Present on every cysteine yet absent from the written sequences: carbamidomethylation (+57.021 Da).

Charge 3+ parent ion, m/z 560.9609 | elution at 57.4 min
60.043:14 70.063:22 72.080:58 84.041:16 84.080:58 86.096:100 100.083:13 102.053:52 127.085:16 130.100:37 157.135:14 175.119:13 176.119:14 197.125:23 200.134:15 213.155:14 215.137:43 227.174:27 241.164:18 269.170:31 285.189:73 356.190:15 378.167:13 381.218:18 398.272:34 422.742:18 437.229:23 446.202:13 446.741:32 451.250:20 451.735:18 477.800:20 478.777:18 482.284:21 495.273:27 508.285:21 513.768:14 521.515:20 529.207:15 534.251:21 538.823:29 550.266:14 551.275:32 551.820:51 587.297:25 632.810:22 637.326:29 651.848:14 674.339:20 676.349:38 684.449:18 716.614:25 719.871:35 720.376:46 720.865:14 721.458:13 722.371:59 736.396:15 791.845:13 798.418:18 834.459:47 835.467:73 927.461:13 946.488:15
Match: ELSPNKFEVEGYLR
Estimated confidence: fairly high, 90%
Modifications: none | Theoretical neutral mass: 1679.8519 Da | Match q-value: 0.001 | Measured neutral mass: 1679.861 Da | Order taken from the database: E1-L2, P4-E8, G11-L13
Marked peaks:
| m/z | ion |
|---|---|
| 60.04 | S immonium |
| 70.06 | P immonium |
| 72.08 | V immonium |
| 84.08 | K-17 immonium |
| 86.10 | L/I immonium |
| 175.12 | y1 |
| 215.14 | a2 |
| 508.29 | y4 |
| 513.77 | b9-18^2+ |
| 587.30 | b10^2+ |
| 637.33 | y5 |
| 676.35 | y11^2+ |
| 719.87 | y12^2+ |
| 720.38 | y12^2+ iso1 |
| 736.40 | y6 |
| 798.42 | b7-18 |
| 927.46 | b8-18 |

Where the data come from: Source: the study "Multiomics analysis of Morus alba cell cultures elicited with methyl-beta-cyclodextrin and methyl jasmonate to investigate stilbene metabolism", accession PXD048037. The material is from Morus alba. Sample conditions: material: suspension culture cells; extract: total protein, phenol extraction, tryptic digest. The protein sample was treated with trypsin for digestion. Fragmentation by CID; spectra measured on 6550 iFunnel Q-TOF LC/MS.